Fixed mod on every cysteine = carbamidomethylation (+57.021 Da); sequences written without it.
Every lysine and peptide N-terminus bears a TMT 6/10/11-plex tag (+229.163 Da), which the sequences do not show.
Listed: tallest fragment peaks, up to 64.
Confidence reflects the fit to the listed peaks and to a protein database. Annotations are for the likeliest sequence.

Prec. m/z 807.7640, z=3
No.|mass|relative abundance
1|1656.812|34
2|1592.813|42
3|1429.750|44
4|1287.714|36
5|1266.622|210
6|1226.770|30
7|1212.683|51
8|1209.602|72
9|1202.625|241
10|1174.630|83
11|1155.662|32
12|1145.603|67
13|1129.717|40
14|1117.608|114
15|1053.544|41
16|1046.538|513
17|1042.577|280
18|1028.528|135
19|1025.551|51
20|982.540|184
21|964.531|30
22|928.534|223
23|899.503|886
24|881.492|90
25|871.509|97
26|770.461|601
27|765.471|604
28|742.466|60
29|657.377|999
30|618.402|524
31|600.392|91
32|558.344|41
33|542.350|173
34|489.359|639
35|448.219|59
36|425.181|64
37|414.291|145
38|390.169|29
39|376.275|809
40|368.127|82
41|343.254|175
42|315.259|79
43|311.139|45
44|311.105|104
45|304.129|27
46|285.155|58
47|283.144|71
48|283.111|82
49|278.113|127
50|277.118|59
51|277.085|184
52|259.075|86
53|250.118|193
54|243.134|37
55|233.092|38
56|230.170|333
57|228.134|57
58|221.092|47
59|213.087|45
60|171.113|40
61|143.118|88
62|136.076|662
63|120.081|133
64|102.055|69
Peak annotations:
376.28,y1+ +K
489.36,y2+ +I
618.40,y3+ +E
765.47,y4+ +F
928.53,y5+ +Y
1042.58,y6+ +N
1155.66,y7+ +I
1212.68,y8+ +G
343.25,b1+ +I
414.29,b2+ +A
542.35,b3+ +Q
657.38,b4+ +D
770.46,b5+ +L
899.50,b6+ +E
1046.54,b7+ +M[+15.9949]
1209.60,b8+ +Y
1266.62,b9+ +G
1656.81,b12+ +INY
600.39,y3-H2O+
1025.55,y6-NH3+
881.49,b6-H2O+
982.54,b7-CH4SO+
1028.53,b7-H2O+
1145.60,b8-CH4SO+
1202.63,b9-CH4SO+
1429.75,b11-CH4SO+
1592.81,b12-CH4SO+
315.26,a1+
742.47,a5+
871.51,a6+
143.12,int GI-CO
171.11,int GI
221.09,int YG
228.13,int IN
243.13,int LE
250.12,int NY-CO
259.08,int EM[+15.9949]-H2O
277.09,int EM[+15.9949]
277.12,int FE
278.11,int NY
283.11,int M[+15.9949]Y-CO
283.14,int YF-CO
285.16,int GIN
311.11,int M[+15.9949]Y
311.14,int YF
368.13,int M[+15.9949]YG
390.17,int LEM[+15.9949]
425.18,int NYF
448.22,int YGIN
102.06,imm E
120.08,imm F
136.08,imm Y
230.17,cleaved tag
Plausible peptides: {"IAQDLEM[+15.9949]YGINYFEIK": 0.99}
Modified residues: oxidation on M7
Calculated mass: 2420.2703 Da
Share of listed intensity explained: 95%
Bond coverage: 15 of 15
Protein match: Ezrin (EZR, P15311)
Taxon: Homo sapiens
Neutral mass: 2420.270 Da
Order not fixed by the main ion series: none

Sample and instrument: Species: Homo sapiens. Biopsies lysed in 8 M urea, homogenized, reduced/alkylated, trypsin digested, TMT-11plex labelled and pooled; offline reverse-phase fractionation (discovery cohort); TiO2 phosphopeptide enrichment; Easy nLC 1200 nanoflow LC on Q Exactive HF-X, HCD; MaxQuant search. The sample: material: esophageal biopsy; multiplexed: Barrett's esophagus, paired adjacent normal and non-Barrett's control biopsies. The proteins had been digested by trypsin. The instrument in this experiment was Q Exactive HF-X. Fragment peaks have been charge-reduced to 1+ wherever their charge could be determined.